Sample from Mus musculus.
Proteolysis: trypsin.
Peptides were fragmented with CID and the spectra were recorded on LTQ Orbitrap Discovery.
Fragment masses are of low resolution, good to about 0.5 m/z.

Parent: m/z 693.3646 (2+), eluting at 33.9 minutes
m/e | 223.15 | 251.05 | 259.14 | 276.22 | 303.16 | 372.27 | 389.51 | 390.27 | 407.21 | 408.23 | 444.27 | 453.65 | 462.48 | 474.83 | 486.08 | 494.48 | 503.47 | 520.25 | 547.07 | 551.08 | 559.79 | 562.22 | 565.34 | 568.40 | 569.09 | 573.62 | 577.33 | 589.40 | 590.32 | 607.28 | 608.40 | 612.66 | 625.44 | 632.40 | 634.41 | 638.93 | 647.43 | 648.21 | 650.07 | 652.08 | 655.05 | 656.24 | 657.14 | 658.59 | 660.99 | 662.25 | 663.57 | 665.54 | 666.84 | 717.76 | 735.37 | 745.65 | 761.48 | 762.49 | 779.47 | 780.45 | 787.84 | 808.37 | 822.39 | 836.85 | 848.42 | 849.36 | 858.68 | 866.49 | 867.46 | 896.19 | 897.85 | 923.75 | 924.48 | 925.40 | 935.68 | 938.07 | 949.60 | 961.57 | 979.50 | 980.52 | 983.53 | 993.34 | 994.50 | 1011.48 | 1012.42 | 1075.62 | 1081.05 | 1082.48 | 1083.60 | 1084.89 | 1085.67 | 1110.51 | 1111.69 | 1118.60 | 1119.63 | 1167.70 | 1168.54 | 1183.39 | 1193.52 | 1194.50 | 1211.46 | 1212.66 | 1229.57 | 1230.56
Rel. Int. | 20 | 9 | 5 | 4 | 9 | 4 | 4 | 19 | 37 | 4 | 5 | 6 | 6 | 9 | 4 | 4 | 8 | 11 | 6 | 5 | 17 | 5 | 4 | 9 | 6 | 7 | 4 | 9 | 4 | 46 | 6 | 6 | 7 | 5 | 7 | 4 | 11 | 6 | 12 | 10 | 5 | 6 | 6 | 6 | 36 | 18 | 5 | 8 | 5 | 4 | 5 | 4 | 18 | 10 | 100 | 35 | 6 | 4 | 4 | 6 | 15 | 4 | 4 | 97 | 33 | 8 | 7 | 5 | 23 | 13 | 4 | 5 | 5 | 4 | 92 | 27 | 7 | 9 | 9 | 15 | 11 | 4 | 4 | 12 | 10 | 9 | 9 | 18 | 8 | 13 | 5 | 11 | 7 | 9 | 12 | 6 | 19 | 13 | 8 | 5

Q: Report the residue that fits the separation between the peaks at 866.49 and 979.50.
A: The observed gap, 113.01, agrees with the residue mass of leucine or isoleucine (L/I), 113.08.

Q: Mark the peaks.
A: y2 +TR = 276.22, y5 +YSV = 625.44, y7 +PG = 779.47, y8 +S = 866.49, y9 +I = 979.50, y10^2+ +R = 568.40, y11^2+ +Y = 650.07, b2 +SY = 251.05, b3 +R = 407.21, b4 +I = 520.25, b5 +S = 607.28, b7 +PG = 761.48, b8 +Y = 924.48, b9 +S = 1011.48, b10 +V = 1110.51, b11 +T = 1211.46, y2-17 = 259.14, y4-18 = 444.27, y8-18 = 848.42, y9-18 = 961.57, y10-17 = 1118.60, b5-18 = 589.40, b9-17 = 994.50, b11-18 = 1193.52, a2 = 223.15, a9 = 983.53, b3-17 or y7^2+ = 390.27, b3 isotope = 408.23, b7 isotope = 762.49, y7 isotope = 780.45, y8 isotope = 867.46, b8 isotope = 925.40, y9 isotope = 980.52, b9 isotope = 1012.42, b10 isotope = 1111.69, y10-17 isotope = 1119.63

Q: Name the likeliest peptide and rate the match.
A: SYRISPGYSVTR
Confidence: 0.99

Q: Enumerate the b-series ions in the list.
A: b2, b3, b4, b5, b7, b8, b9, b10 and b11.